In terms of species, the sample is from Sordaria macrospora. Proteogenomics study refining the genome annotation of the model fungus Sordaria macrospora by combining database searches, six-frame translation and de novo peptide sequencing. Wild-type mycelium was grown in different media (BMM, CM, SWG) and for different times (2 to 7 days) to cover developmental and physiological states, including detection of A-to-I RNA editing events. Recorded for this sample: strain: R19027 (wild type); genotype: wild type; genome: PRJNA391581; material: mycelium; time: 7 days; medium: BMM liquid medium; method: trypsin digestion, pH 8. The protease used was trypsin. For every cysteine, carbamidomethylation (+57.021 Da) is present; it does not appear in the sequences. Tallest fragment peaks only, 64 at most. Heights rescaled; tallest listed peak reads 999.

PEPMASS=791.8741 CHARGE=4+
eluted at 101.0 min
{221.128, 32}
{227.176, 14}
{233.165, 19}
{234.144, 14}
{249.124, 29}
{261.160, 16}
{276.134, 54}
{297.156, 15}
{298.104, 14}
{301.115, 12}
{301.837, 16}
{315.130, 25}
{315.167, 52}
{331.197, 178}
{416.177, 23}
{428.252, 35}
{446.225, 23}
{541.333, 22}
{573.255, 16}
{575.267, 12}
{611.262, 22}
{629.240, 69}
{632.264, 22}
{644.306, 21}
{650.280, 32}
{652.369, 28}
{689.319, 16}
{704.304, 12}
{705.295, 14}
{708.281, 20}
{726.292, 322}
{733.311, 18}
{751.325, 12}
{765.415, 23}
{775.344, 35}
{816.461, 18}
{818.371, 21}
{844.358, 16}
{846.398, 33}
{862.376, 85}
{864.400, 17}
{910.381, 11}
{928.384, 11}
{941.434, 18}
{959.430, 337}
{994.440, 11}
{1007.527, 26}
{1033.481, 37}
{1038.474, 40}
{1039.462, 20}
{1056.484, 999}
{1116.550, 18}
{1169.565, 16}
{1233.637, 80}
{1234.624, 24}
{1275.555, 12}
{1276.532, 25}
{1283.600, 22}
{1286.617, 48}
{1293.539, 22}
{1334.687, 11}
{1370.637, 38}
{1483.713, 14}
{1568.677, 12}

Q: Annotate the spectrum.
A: 221.128 (internal FT-CO); 227.176 (internal IL); 234.144 (y2+); 249.124 (internal FT); 276.134 (internal FQ); 297.156 (internal LSN-H2O); 298.104 (b3-NH3+); 301.115 (internal NDA); 315.130 (b3+); 315.167 (internal LSN); 331.197 (y3+); 416.177 (b4+); 428.252 (internal ILSN); 446.225 (y4+); 575.267 (y5+); 611.262 (internal PPSAEE); 629.240 (internal PSAEED); 632.264 (b6-H2O+); 650.280 (b6+); 704.304 (y6+); 733.311 (b7-H2O+); 751.325 (b7+); 775.344 (y7+); 844.358 (y8-H2O+); 846.398 (b8-H2O+); 862.376 (y8+); 864.400 (b8+); 959.430 (y9+); 1038.474 (y10-H2O+); 1039.462 (y10-NH3+); 1056.484 (y10+); 1169.565 (y11+); 1275.555 (b12-H2O+); 1276.532 (b12-NH3+); 1283.600 (y12+); 1370.637 (y13+); 1483.713 (y14+); 1568.677 (b14+)

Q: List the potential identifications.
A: GQETSFTLENDAFQILSNLPPSAEEDPSK - probable

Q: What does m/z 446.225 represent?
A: The peak at m/z 446.225 is y4+: the last 4 residues (DPSK), charge 1+.